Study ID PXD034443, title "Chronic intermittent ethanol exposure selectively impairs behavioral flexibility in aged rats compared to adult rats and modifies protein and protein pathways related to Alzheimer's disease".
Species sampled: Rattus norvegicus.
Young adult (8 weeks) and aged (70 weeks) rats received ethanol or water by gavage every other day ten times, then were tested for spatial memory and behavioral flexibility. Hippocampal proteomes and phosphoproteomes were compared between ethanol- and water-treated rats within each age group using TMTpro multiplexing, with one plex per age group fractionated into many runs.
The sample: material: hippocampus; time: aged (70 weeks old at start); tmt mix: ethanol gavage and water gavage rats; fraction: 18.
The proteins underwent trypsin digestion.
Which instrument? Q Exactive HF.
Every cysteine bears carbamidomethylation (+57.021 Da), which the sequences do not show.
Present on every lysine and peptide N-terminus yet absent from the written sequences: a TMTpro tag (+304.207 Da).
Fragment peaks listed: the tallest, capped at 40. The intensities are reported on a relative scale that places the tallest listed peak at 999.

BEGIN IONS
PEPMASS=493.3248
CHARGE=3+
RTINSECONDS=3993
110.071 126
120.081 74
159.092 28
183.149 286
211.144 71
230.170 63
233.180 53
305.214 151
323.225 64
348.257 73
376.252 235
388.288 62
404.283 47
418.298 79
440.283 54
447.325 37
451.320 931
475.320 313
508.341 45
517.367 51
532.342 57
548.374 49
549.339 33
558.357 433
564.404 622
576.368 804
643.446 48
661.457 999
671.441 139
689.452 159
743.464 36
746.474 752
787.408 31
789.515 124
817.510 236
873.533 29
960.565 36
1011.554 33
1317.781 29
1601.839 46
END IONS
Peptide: AVTLGAPLK
Posterior probability: 99%
Other contenders: none found
Intensity explained: 86%
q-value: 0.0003
From protein: Metal transporter (Cnnm3, D4ACK7)
Protein's organism: Rattus norvegicus
Precursor neutral mass: 1476.953 Da
Fragment annotation:
- internal-PL-CO, 183.149
- internal-PL, 211.144
- intact tag, 305.214
- a(1), 348.257
- b(1), 376.252
- a(2), 447.325
- y(1), 451.320
- b(2), 475.320
- a(3), 548.374
- b(3)-H2O, 558.357
- y(2), 564.404
- b(3), 576.368
- y(3)-H2O, 643.446
- y(3), 661.457
- b(4)-H2O, 671.441
- b(4), 689.452
- b(5), 746.474
- y(5), 789.515
- b(6), 817.510